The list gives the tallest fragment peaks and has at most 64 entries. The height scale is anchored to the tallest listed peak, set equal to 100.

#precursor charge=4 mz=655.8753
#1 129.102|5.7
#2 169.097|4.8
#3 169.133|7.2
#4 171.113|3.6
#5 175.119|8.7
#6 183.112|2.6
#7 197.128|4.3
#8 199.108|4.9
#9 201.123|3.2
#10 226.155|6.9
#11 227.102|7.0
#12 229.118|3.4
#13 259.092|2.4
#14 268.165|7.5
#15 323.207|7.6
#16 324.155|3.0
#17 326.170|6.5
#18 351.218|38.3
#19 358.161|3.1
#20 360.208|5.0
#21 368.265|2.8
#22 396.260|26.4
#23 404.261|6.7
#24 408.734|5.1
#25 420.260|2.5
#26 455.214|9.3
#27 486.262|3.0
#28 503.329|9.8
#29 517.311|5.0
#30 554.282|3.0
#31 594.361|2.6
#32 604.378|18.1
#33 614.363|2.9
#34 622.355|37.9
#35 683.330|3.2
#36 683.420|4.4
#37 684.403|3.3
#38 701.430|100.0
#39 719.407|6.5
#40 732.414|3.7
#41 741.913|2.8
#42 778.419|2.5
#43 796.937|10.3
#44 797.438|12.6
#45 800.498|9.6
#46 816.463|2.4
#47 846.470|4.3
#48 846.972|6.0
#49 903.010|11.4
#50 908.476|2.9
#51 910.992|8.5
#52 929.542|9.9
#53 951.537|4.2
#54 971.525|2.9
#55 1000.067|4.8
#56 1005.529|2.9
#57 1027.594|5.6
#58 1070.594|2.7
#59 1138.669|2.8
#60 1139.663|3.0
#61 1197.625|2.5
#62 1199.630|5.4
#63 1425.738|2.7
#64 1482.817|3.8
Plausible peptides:
1) KPAVPEPPPPKPVEEVEVPTVTKR (confidence 99%)
Modifications: none | Formula: C120H198N30O35 | Monoisotopic mass: 2619.4636 Da | From protein: Titin (TTN, Q8WZ42) | Organism: Homo sapiens | Observed mass: 2619.472 Da | Order not shown by the fragments: K1-P2, A3-V4, P5-E6, P9-K11, P12-E14, T22-K23
Marked peaks:
701.430: y6
351.218: y6++
622.355: b6
396.260: b4
604.378: y5
797.438: y14-NH3++
903.010: y16++
796.937: b15++
929.542: y8
503.329: y4
800.498: y7
455.214: internal-PVEE
175.119: y1
910.992: b17++
323.207: internal-PPK
268.165: internal-PAV
169.133: internal-VP-CO
227.102: internal-PE
226.155: b2
404.261: y3
719.407: b7
326.170: internal-VPE
846.972: b16++ 13C
408.734: b8++
360.208: b7++
517.311: internal-PPPPK
199.108: internal-PT
169.097: internal-PA
1000.067: y18++
683.420: y6-H2O
846.470: b16++
197.128: internal-VP
951.537: y17++
1482.817: y13
732.414: b14++
171.113: internal-AV
229.118: internal-VE
684.403: y6-NH3
201.123: internal-TV
358.161: internal-VEE
1139.663: b11 13C
324.155: internal-PEP
554.282: internal-PVEEV
614.363: internal-PPPPKP
1138.669: b11
741.913: y13++
368.265: a4
183.112: internal-TV-H2O
594.361: a6
420.260: internal-PPPK
816.463: b8
259.092: internal-EE

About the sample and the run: Source species: Homo sapiens. Protease used: trypsin. Fragmentation used: HCD.